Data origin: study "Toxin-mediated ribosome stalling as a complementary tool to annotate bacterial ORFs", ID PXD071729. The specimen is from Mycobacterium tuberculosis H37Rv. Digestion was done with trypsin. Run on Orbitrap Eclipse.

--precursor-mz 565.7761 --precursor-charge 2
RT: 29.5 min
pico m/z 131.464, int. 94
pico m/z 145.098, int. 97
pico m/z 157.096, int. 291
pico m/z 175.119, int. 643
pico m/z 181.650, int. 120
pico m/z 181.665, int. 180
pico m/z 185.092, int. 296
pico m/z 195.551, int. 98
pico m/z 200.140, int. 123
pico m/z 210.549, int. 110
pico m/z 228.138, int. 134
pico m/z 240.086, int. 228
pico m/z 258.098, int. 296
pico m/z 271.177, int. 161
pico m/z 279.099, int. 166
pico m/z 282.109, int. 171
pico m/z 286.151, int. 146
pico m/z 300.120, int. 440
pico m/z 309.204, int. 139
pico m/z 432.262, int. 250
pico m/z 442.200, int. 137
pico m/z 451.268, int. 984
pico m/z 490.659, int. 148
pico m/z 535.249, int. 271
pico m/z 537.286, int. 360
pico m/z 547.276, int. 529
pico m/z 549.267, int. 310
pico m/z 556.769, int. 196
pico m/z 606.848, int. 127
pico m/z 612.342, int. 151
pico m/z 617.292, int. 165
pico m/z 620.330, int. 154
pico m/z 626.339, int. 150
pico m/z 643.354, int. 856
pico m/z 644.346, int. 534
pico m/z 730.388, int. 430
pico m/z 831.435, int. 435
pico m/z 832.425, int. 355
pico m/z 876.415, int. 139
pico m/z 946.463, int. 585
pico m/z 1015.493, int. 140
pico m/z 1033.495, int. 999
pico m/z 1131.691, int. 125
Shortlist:
1) PSDTSPNGLSR [99%]
Mods: none
Formula: C45H75N15O19
Calculated monoisotopic mass: 1129.5364 Da
Intensity explained: 46%
Protein's organism: Mycobacterium tuberculosis
Precursor neutral mass: 1129.538 Da
Fragment matches: [(1033.50, "y10"), (643.35, "y6"), (175.12, "y1"), (946.46, "y9"), (300.12, "b3"), (831.44, "y8"), (730.39, "y7"), (185.09, "b2"), (157.10, "a2"), (432.26, "y4"), (556.77, "p-H2O^2"), (282.11, "b3-H2O"), (1015.49, "y10-H2O")]